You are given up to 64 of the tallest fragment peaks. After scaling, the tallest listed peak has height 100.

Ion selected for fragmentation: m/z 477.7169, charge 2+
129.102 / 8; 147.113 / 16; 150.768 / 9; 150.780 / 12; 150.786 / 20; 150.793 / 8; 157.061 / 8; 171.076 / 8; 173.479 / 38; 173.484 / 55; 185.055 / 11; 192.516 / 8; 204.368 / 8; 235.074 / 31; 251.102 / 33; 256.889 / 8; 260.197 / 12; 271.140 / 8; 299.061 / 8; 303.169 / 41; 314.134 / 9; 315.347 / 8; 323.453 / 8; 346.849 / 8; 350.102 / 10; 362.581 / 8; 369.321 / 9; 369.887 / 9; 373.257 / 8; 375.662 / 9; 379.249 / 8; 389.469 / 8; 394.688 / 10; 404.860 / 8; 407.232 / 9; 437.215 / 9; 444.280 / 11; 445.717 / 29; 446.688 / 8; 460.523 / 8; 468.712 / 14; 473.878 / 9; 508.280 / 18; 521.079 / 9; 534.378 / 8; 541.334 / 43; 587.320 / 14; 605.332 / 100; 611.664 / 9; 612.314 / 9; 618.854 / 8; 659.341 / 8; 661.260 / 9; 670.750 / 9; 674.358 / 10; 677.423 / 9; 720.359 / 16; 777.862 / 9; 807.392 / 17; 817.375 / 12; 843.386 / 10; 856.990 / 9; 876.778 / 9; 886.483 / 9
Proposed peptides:
1. M(ox)SDPTM(ox)IK | 0.99
Mods: oxidation on M1 and oxidation on M6; Formula: C38H67N9O15S2; Monoisotopic mass: 953.4198 Da; Mass error: -0.6 ppm; Cleavages seen: 7 of 7; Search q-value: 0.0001; From protein: pyridoxal 5'-phosphate synthase (glutamine hydrolyzing) (CHLRE_15g643550v5, A0A2K3CWZ6); Taxon: Chlamydomonas reinhardtii; Measured neutral mass: 953.419 Da
Fragment assignments: 129.102 = y1-H2O, 147.113 = y1, 171.076 = b2-CH4SO, 235.074 = b2, 260.197 = y2, 303.169 = y5++, 314.134 = internal DPT, 350.102 = b3, 407.232 = y3, 444.280 = y4-CH4SO, 445.717 = precursor-CH4SO++, 468.712 = precursor-H2O++, 508.280 = y4, 541.334 = y5-CH4SO, 587.320 = y5-H2O, 605.332 = y5, 720.359 = y6, 807.392 = y7

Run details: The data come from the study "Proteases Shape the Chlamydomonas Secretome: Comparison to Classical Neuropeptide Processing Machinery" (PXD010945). In terms of species, the sample is from Chlamydomonas reinhardtii. Recorded for this sample: material: soluble secretome of mating gametes; extract: SDS-PAGE gel slice, tryptic digest. Digestion enzyme: trypsin. Instrument: Orbitrap Fusion; fragmentation: HCD.